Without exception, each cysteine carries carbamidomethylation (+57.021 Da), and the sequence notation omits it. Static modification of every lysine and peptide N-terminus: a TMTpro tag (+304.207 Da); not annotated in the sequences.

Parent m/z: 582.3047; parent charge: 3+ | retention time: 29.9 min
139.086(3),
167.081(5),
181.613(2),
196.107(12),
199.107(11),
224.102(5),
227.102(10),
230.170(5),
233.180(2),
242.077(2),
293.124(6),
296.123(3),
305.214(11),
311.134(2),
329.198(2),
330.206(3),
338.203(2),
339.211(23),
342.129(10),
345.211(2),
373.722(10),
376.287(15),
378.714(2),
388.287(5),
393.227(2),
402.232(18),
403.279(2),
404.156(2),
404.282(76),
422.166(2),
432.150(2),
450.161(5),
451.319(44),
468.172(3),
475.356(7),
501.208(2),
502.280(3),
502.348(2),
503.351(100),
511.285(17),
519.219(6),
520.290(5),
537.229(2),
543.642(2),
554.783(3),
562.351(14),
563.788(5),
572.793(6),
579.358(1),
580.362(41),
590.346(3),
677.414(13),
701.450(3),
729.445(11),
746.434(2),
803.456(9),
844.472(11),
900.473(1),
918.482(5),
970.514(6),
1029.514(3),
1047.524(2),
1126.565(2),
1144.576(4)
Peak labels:
mz,ion
451.32,y1+ +K
580.36,y2+ +E
677.41,y3+ +P
339.21,y3++
404.28,b1+ +V
503.35,b2+ +V
729.45,b4+ +PE
844.47,b5+ +D
562.35,y2-H2O+
330.21,y3-H2O++
746.43,y4-H3PO4+
373.72,y4-H3PO4++
803.46,y5-H3PO4+
402.23,y5-H3PO4++
918.48,y6-H3PO4+
1047.52,y7-H3PO4+
1144.58,y8-H3PO4+
572.79,y8-H3PO4++
970.51,b7-H3PO4+
376.29,a1+
475.36,a2+
701.45,a4+
199.11,internal PE-CO
227.10,internal PE
342.13,internal PED
305.21,tag ion
Potential peptides:
1) VVPEDGS(ph)PEK: 99%
Cleavages seen: 7 of 9
Source protein: A-kinase anchor protein 17A (AKAP17A, Q02040)
Location: 531-540
Protein's organism: Homo sapiens
Precursor neutral mass: 1743.892 Da

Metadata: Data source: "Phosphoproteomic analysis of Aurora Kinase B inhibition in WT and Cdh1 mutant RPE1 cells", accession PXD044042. This one is from Homo sapiens. Recorded for this sample: strain: RPE1; material: cells; tmt mix: wild type and Cdh1 mutant, barasertib and untreated. Protein digestion was performed with trypsin. Precursors were fragmented using HCD; instrument: Orbitrap Eclipse.